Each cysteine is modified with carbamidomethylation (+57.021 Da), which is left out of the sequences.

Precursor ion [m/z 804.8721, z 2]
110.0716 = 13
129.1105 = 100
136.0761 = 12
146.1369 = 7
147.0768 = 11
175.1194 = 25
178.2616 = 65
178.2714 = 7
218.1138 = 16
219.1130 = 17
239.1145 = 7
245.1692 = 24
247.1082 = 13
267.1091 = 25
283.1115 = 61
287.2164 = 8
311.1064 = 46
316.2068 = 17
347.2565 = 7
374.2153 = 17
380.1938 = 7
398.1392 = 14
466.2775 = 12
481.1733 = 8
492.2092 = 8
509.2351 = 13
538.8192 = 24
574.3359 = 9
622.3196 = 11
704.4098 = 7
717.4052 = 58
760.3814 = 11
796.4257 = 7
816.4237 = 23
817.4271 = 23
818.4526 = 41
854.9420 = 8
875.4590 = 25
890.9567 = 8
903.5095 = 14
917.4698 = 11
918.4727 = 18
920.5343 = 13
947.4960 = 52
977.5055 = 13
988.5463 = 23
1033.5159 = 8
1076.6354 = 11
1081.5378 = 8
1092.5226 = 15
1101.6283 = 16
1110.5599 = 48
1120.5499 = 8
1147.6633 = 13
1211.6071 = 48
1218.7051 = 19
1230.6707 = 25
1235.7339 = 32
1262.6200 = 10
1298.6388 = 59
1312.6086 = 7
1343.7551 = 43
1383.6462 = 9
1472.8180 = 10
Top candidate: M[Oxidation]YSTYETPFVGAAR
Confidence in the match: very high, 99%
PTMs: oxidation on M1 | Chemical formula: C72H105N17O23S | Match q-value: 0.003 | Protein match: Carbamoyl phosphate synthase large chain (carB, Q2K603) | Location: 598-611 | Organism: Rhizobium etli | Peptide ends: one end was not made by the enzyme
Fragment assignments:
283.11  a2
1298.64  y12
717.41  y7
947.50  y9
1110.56  y10
1211.61  y11
311.11  b2
818.45  y8
175.12  y1
374.22  y4
398.14  b3
247.11  b2-CH4SO
136.08  imm Y
481.17  b4-H2O

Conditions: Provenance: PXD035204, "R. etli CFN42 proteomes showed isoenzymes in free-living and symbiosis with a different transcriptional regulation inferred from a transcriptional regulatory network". Sample origin: Rhizobium etli CFN 42. Conditions of this sample: strain: CFN42; material: free-living cells; setting: free-living culture; time: 6 h growth; medium: minimal medium with ammonium chloride and succinate. The proteins were cleaved with trypsin. Run on LTQ, fragmented with HCD.